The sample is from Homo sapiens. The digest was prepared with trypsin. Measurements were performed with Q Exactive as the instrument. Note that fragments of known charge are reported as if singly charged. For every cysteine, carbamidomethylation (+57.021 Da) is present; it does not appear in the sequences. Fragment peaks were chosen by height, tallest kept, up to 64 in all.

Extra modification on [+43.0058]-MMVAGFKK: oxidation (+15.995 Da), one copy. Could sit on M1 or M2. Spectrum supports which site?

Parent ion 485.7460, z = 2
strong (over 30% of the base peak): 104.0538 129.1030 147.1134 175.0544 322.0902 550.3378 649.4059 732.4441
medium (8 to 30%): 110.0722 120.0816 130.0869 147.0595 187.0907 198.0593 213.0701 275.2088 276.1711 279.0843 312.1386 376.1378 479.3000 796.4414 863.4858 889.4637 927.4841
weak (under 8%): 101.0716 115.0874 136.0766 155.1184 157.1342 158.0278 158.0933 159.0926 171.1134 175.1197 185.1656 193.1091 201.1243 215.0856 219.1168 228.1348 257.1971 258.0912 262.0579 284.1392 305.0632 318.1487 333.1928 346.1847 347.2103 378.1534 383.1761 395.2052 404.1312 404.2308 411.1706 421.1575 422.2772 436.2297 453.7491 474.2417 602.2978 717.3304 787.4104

Localization to M2 is in line with b1 at 175.0544 and y7 at 796.4414; localization to M1 is not. Site assignment: M2 ([+43.0058]-MM[+15.9949]VAGFKK).

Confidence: 90%
Fragment assignments: 104.05 is imm. M | 120.08 is imm. F | 129.10 is y1-H2O | 130.09 is y1-NH3 | 147.06 is a1 | 147.11 is y1 | 171.11 is int. VA | 175.05 is b1 | 228.13 is int. VAG | 257.20 is y2-H2O | 258.09 is b2-CH4SO | 275.21 is y2 | 276.17 is int. FK | 318.15 is int. M[+15.9949]VA | 322.09 is b2 | 333.19 is int. GFK | 404.23 is int. AGFK | 421.16 is b3 | 422.28 is y3 | 453.75 is precursor-CH4SO^2 | 479.30 is y4 | 550.34 is y5 | 649.41 is y6 | 732.44 is y7-CH4SO | 796.44 is y7